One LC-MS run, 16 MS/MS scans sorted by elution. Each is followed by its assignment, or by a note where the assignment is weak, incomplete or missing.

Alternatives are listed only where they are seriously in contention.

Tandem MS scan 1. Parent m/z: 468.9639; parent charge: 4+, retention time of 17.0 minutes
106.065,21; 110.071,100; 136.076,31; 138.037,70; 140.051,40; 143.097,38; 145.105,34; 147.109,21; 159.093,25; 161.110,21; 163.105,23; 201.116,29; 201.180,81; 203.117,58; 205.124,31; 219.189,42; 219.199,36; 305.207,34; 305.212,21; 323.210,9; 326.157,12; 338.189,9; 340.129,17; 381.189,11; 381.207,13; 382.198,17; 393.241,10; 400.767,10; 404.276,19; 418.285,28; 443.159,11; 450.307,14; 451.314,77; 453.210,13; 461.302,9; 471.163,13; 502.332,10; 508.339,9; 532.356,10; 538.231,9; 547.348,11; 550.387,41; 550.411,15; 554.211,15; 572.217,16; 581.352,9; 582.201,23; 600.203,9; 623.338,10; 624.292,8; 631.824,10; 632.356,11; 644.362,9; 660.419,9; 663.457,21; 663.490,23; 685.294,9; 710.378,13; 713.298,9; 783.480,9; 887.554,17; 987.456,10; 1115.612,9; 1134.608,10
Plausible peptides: unknown

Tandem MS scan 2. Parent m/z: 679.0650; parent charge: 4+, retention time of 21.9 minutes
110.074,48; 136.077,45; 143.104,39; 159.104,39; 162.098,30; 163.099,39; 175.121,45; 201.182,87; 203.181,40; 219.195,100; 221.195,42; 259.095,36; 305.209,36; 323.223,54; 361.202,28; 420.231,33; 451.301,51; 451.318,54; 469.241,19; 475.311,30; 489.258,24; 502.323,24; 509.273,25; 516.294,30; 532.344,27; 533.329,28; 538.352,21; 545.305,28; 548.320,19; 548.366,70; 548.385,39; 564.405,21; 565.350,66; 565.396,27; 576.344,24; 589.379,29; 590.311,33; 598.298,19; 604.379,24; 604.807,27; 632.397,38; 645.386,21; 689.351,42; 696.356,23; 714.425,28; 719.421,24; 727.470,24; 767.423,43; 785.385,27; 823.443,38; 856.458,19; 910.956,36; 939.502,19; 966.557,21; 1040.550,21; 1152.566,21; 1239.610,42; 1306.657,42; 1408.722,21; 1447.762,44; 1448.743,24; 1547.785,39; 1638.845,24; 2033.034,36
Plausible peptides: not identified

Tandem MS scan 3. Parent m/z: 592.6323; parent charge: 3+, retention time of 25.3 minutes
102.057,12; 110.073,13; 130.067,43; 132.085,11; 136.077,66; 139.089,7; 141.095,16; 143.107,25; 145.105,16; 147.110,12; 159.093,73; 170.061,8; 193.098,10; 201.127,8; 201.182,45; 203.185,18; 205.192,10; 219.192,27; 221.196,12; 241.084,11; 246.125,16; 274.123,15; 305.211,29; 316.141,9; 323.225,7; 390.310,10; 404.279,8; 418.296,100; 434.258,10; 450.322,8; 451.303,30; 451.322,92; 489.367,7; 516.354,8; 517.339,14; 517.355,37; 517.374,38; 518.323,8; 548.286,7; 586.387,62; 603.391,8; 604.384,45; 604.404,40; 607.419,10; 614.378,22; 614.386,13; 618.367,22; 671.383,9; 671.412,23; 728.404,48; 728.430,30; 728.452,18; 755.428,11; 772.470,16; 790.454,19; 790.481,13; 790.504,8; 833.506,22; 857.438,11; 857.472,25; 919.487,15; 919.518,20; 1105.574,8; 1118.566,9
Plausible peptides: {"(itraq8)-IDEQEEYNK(itraq8)": "80%"}
Fragment annotation: y1 (451.322), y3 (728.430), y4 (857.472), b1 (418.296), b4 (790.454), b5 (919.487), a1 (390.310), Imm-E (102.057), Imm-Y (136.077), cleaved tag (305.211)

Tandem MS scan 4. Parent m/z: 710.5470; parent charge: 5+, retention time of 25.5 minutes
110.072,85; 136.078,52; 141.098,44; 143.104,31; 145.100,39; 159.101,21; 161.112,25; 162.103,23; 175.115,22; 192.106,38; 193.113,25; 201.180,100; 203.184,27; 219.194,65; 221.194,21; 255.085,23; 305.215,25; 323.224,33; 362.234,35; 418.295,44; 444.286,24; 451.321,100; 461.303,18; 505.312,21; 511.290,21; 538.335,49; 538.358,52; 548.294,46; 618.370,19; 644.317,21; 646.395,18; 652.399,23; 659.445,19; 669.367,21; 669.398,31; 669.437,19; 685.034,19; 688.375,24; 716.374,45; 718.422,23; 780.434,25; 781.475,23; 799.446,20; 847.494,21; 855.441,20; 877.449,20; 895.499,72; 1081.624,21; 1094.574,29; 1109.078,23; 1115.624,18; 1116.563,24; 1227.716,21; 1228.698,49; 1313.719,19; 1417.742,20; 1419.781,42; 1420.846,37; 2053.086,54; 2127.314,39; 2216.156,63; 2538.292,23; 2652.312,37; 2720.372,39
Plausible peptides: no reliable match

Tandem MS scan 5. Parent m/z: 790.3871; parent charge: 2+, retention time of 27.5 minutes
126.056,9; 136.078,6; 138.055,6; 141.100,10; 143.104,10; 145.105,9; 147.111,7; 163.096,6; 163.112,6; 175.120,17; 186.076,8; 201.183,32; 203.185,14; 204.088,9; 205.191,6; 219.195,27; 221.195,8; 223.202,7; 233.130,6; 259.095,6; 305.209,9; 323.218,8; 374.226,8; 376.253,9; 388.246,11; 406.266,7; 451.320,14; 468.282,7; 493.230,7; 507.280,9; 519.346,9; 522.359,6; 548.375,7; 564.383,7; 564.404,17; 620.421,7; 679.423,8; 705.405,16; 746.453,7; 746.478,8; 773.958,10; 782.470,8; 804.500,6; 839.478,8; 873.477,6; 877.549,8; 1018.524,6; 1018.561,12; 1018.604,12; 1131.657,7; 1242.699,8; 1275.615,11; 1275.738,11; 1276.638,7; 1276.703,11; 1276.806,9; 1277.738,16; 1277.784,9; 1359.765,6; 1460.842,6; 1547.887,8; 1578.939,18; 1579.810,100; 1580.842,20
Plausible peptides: {"(itraq8)-SDAEVEELLDR": "75%"}
Fragment annotation: y1 (175.120), y7 (873.477), b2 (507.280), y8-17^2 (493.230), precursor (1579.810), cleaved tag (305.209)

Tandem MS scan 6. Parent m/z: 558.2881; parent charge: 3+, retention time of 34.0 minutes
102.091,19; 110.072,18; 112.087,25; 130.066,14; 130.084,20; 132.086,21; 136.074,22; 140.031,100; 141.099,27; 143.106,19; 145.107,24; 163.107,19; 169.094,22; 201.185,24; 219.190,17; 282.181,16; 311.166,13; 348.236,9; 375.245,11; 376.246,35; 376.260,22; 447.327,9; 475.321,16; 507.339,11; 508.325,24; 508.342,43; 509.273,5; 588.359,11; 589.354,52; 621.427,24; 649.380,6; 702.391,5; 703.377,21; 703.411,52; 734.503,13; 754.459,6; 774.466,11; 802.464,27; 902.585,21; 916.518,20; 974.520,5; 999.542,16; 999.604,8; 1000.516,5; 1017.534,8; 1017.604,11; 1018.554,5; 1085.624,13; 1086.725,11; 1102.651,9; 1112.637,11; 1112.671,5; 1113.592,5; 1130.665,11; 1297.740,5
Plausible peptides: no confident match

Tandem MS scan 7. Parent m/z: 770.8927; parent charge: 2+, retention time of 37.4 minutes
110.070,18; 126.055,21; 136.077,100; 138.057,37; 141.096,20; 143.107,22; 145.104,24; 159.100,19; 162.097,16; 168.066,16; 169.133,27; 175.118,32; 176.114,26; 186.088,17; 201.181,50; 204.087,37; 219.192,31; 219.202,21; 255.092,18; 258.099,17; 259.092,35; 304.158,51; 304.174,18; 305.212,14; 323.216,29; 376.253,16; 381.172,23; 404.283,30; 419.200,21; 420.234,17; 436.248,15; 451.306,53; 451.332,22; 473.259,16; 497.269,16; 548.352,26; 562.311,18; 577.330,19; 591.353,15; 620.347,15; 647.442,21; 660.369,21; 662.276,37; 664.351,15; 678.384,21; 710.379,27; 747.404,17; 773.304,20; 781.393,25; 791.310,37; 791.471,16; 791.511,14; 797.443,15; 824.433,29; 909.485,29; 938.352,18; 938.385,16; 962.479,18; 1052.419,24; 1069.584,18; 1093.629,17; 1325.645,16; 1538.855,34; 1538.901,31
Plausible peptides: unassigned

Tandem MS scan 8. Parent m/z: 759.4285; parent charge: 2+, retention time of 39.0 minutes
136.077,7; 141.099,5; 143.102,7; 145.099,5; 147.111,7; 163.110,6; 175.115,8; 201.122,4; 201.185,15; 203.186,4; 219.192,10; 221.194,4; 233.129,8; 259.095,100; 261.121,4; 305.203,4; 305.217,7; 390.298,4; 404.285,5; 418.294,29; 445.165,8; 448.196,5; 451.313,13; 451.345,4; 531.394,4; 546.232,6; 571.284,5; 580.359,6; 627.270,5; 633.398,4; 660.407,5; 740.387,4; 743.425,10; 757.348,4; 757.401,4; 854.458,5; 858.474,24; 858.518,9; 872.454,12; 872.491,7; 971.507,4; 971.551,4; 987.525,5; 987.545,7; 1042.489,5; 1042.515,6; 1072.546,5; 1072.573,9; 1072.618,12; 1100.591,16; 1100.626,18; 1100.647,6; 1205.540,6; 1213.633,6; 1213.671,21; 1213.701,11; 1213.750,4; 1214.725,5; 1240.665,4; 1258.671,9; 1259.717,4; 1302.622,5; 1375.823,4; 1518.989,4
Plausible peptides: {"(itraq8)-LLELQAELER": "85%", "(itraq8)-LEIMFEK(itraq8)": "5%"}
Fragment annotation for the leading candidate: y1 (175.115), y7 (858.474), y8 (987.525), y9 (1100.591), b1 (418.294), b2 (531.394), b3 (660.407), b8 (1214.725), a1 (390.298), cleaved tag (305.217)

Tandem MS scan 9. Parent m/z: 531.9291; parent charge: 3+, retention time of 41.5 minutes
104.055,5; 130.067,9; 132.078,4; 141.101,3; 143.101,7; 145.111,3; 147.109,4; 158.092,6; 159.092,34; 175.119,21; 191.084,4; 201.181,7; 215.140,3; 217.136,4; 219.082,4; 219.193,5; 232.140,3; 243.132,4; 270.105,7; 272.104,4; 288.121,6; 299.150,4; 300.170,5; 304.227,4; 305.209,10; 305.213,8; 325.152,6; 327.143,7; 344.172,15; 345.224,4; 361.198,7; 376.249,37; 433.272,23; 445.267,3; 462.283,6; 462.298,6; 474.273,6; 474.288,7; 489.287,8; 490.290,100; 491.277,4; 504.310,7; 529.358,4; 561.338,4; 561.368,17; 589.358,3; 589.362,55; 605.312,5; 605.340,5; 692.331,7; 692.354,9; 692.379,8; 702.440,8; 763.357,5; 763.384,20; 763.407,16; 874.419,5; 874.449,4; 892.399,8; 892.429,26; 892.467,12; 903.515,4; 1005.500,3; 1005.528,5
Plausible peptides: no confident match

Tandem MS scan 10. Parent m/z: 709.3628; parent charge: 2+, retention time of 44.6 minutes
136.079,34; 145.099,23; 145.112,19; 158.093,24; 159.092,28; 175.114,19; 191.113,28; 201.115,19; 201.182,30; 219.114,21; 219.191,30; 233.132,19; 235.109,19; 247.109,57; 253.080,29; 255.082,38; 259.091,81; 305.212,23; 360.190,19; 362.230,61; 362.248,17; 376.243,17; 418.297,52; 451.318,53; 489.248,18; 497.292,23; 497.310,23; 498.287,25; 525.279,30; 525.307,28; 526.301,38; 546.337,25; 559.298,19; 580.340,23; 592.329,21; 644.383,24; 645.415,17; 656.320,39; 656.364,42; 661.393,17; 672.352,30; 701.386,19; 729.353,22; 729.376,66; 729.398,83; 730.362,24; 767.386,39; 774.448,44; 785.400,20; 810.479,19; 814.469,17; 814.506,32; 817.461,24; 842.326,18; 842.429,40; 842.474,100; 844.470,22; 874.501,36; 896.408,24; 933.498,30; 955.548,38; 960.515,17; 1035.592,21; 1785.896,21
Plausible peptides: unknown

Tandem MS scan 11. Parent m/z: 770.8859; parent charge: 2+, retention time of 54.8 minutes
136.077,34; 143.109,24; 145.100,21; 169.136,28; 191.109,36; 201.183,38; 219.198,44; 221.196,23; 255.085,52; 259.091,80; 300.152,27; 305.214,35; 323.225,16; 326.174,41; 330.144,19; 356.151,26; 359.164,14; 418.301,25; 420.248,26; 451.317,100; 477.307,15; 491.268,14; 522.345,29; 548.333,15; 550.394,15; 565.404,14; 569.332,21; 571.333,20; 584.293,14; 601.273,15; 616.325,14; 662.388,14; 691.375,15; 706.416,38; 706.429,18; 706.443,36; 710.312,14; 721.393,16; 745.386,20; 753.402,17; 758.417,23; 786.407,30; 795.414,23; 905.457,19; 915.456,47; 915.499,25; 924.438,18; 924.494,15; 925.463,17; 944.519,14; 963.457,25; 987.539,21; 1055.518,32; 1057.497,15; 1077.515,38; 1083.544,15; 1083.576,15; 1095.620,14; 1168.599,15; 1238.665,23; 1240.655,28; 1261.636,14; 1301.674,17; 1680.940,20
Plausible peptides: unidentified

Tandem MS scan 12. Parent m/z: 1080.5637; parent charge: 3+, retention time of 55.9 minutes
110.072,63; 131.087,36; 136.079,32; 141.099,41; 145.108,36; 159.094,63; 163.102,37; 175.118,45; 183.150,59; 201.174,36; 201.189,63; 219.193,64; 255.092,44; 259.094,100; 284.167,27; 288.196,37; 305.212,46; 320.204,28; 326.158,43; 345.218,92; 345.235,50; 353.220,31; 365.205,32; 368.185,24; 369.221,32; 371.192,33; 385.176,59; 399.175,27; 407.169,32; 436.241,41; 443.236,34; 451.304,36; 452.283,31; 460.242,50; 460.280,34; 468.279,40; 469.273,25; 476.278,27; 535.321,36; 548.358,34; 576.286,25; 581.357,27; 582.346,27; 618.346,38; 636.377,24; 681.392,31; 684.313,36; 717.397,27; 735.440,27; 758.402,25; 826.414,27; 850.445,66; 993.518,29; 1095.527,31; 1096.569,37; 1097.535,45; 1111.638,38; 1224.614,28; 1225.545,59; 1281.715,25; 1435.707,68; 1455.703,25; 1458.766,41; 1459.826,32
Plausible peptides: {"(itraq8)-MVTVDMDEPLPLHPVGVLFGTLDNGLR": "90%"}
Fragment annotation: y1 (175.118), y2 (288.196), y3 (345.218), b1 (436.241), b2 (535.321), b3 (636.377), b4 (735.440), b5 (850.445), b7 (1096.569), b8 (1225.545), b10 (1435.707), b3-18 (618.346), b4-18 (717.397), internal-PVGV (353.220), Imm-H (110.072), cleaved tag (305.212)

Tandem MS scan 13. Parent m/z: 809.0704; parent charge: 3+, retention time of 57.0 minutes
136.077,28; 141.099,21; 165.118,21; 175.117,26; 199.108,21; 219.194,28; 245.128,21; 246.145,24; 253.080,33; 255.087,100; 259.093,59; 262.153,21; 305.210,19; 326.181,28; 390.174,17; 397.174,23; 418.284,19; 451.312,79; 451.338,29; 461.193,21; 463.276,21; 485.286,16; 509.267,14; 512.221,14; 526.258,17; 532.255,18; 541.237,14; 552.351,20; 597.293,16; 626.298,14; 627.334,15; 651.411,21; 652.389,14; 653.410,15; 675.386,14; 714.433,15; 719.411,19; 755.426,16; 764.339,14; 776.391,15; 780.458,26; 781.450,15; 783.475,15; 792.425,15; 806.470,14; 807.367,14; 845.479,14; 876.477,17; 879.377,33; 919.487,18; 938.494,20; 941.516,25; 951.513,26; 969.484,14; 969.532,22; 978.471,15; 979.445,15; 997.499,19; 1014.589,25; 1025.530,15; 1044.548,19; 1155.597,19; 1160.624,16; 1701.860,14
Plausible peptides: no peptide assigned

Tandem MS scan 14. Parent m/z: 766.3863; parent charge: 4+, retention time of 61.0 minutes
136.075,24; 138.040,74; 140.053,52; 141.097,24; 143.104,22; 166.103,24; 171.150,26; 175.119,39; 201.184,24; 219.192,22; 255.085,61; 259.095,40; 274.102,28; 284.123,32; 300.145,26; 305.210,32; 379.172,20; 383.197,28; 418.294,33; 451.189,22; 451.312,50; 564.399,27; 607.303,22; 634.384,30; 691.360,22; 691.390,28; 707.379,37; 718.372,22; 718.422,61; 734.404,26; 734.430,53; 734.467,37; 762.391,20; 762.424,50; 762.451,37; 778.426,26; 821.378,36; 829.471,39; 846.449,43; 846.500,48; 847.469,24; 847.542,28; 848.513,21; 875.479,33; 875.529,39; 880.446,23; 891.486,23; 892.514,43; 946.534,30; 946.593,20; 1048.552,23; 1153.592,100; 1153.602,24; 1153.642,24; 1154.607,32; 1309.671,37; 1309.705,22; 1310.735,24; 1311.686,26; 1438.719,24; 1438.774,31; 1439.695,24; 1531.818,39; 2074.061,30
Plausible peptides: no confident match

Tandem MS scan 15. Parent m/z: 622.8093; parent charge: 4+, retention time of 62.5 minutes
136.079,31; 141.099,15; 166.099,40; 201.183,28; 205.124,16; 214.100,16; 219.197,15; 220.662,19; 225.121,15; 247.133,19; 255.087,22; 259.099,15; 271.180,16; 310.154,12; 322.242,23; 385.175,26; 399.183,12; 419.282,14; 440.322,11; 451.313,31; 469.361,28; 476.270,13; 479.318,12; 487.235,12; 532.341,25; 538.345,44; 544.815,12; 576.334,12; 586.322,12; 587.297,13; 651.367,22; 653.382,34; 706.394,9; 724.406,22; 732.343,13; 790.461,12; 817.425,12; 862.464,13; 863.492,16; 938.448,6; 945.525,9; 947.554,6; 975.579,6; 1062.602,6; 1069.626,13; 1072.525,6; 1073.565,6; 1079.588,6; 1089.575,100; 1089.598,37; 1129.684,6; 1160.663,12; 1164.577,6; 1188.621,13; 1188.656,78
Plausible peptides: unassigned

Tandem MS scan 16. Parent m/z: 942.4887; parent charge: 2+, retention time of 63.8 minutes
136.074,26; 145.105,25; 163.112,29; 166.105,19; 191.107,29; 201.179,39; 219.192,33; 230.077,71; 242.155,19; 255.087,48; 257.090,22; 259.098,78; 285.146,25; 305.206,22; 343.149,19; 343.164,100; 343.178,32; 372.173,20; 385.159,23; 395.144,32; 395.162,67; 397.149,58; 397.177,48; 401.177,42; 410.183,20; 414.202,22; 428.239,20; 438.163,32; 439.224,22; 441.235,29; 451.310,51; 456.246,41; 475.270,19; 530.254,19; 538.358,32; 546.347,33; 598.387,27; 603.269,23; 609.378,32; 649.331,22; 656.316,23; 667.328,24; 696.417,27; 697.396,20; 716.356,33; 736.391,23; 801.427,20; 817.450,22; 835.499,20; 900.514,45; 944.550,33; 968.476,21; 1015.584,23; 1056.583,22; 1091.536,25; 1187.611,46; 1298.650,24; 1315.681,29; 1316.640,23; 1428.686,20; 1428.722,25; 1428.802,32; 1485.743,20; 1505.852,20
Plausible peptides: unknown

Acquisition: Biological source: Arachis hypogaea. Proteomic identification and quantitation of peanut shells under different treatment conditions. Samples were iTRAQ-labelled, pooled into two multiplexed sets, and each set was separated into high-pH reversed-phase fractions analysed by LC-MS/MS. Sample details: run type: fraction series; material: shell; extract: high-pH reversed-phase peptide fraction; itraq channels: mixed treatment conditions. Digested with trypsin. Source instrument: TripleTOF 5600.